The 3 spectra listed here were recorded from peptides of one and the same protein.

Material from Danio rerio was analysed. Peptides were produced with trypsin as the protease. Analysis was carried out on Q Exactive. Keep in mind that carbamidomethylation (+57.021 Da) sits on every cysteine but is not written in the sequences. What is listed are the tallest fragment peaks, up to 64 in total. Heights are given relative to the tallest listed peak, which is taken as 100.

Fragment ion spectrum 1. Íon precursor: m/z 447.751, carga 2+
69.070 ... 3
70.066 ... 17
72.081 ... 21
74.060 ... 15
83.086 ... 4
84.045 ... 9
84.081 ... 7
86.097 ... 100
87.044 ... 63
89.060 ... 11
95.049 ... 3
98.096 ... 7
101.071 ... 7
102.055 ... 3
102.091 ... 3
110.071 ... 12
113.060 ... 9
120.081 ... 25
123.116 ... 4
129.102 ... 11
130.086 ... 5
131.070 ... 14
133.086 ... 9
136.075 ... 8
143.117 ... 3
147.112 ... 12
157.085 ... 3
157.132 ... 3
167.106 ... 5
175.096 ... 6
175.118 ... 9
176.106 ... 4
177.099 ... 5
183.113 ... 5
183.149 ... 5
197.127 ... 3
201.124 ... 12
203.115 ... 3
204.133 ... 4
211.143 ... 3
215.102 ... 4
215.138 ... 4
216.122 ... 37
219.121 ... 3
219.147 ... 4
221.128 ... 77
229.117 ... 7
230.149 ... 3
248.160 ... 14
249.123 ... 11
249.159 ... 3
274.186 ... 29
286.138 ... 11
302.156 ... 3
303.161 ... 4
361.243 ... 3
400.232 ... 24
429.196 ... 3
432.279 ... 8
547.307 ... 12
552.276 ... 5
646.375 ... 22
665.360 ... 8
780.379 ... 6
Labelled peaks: y1 +K 147.112, y2 +T 248.160, y3 +L 361.243, y4 +A 432.279, y5 +D 547.307, y6 +V 646.375, b2 +TF 249.123, y1-H2O 129.102, y1-NH3 130.086, y2-H2O 230.149, a1 74.060, a2 221.128, int. LT-H2O 197.127, int. VD 215.102, int. LT 215.138, int. VDA 286.138, V immonium 72.081, K-NH3 immonium 84.081, L/I immonium 86.097, F immonium 120.081
Assignment: TFVDALTK (confident)

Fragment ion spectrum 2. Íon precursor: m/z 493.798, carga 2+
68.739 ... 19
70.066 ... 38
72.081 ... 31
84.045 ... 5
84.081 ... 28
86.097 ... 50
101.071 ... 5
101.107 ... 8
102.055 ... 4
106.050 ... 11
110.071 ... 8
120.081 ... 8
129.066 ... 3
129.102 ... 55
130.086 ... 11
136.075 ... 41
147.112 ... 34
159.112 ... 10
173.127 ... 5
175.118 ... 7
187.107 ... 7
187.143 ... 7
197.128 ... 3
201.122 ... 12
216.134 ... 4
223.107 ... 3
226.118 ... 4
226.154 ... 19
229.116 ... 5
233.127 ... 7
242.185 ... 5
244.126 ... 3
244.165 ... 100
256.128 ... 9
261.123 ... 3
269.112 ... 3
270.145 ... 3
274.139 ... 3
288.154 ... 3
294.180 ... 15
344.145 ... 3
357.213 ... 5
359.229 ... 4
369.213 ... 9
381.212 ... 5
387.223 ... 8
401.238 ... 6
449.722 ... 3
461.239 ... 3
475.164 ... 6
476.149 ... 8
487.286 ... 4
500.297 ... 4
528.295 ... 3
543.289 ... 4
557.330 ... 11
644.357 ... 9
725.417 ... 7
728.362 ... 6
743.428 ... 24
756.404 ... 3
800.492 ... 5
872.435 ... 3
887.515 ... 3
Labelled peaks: y1 +K 147.112, y2 +P 244.165, y4 +KD 487.286, y7 +SLI 800.492, y8 +S 887.515, b2 +VS 187.107, b3 +S 274.139, b4 +L 387.223, b7 +IKD 743.428, y1-H2O 129.102, y1-NH3 130.086, y2-H2O 226.154, b3-H2O 256.128, b4-H2O 369.213, b7-H2O 725.417, a2 159.112, a4 359.229, int. SL-CO 173.127, int. SL 201.122, int. IK 242.185, int. SSL-H2O 270.145, int. SSL 288.154, int. IKD 357.213, int. SSLI 401.238, P immonium 70.066, V immonium 72.081, K-NH3 immonium 84.081, L/I immonium 86.097, K immonium 101.107
Assignment: VSSLIKDPK (confident)

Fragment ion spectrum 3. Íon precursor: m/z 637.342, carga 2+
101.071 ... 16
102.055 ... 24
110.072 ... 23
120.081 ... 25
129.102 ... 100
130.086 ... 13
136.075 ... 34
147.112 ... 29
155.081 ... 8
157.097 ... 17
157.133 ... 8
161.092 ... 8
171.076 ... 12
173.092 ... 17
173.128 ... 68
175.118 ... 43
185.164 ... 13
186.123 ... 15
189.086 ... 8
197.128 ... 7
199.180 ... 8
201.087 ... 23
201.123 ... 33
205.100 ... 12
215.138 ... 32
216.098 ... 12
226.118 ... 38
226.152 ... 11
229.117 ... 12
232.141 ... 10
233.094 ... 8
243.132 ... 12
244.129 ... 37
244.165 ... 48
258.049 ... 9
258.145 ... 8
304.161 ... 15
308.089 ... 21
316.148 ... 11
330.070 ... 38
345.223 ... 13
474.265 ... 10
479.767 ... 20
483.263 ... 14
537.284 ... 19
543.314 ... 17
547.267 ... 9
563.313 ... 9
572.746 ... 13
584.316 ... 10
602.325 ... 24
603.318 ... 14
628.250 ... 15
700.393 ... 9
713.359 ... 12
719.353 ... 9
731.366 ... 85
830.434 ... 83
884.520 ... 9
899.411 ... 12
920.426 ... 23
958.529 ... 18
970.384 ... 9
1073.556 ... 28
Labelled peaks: y1 +R 175.118, y2 +G 232.141, y3 +L 345.223, y4 +E 474.265, y5 +Q 602.325, y6 +E 731.366, y7 +V 830.434, y8 +K 958.529, y8++ 479.767, y9 +D 1073.556, y9++ 537.284, b2 +SL 201.123, b3 +D 316.148, b5 +KV 543.314, y5-H2O 584.316, y6-H2O 713.359, a2 173.128, Q immonium 101.071, E immonium 102.055
Assignment: SLDKVEQELGR (confident)

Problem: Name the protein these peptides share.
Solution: ATP synthase peripheral stalk subunit OSCP, mitochondrial (atp5po, Q6DRD1).

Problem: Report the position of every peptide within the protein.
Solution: SLDKVEQELGR (51-61), VSSLIKDPK (62-70), TFVDALTK (88-95).

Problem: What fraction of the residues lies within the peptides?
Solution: In residues: 28 of 209, or 13%.